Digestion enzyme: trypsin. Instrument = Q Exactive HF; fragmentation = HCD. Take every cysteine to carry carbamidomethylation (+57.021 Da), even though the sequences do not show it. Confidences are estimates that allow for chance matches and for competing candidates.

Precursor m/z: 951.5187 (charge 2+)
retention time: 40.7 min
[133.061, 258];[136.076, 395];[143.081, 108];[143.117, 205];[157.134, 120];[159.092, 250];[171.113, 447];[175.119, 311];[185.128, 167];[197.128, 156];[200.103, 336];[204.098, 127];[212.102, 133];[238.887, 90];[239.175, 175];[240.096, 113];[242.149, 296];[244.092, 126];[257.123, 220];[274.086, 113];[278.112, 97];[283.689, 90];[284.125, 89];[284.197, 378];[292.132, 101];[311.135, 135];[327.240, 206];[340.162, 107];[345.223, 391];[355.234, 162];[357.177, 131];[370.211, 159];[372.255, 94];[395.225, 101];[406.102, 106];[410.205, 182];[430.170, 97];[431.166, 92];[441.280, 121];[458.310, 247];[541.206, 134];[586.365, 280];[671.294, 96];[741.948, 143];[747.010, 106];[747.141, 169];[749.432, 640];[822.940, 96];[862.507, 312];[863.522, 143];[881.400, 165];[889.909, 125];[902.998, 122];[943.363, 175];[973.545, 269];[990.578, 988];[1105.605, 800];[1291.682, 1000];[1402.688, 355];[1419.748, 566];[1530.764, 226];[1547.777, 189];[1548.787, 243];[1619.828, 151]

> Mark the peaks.
175.119 y1 +R, 345.223 y3 +GL, 458.310 y4 +L, 586.365 y5 +Q, 749.432 y6 +Y, 862.507 y7 +L, 990.578 y8 +Q, 1105.605 y9 +D, 1291.682 y10 +W, 1419.748 y11 +Q, 1547.777 y12 +Q, 171.113 b2 +IG, 284.197 b3 +L, 355.234 b4 +A, 441.280 y4-NH3, 973.545 y8-NH3, 1402.688 y11-NH3, 1530.764 y12-NH3, 143.117 a2, 327.240 a4, 157.134 int. LA-CO, 185.128 int. LA, 200.103 int. AQ, 242.149 int. QL, 244.092 int. DQ, 257.123 int. QQ, 292.132 int. YQ, 357.177 int. DQL, 370.211 int. GLAQ, 430.170 int. QWD, 136.076 immonium Y, 159.092 immonium W, 1548.787 y12 iso1

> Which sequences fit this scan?
IGLAQQWDQLYQLGLR
Certainty: high, 99%

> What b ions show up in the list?
b2, b3 and b4.

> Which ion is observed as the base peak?
m/z 1291.682 is y10: the last 10 residues (WDQLYQLGLR), charge 1+.